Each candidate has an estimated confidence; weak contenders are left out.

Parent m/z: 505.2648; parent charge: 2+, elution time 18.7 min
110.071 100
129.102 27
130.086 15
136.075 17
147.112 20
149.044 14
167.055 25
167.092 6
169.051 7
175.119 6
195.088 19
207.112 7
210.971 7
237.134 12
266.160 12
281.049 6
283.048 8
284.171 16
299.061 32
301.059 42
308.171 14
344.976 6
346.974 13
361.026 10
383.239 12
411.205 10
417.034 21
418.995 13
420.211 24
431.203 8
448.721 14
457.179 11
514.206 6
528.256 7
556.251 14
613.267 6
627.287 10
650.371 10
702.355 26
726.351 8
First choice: IGHGFDVHK
Confidence: 0.99
PTMs: none | Elemental formula: C46H68N14O12 | Neutral mass: 1008.515 Da | Order not fixed by the main ion series: G4-D6
Fragment assignments:
147.11 y1
284.17 y2
383.24 y3
702.36 y6
420.21 y7++
448.72 y8++
308.17 b3
627.29 b6
726.35 b7
129.10 y1-H2O
130.09 y1-NH3
266.16 y2-H2O
411.21 y7-H2O++
167.09 internal GH-CO
195.09 internal GH
237.13 internal VH
457.18 internal HGFD
110.07 H immonium

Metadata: Protein cleavage by trypsin. The instrument in this experiment was Q Exactive HF.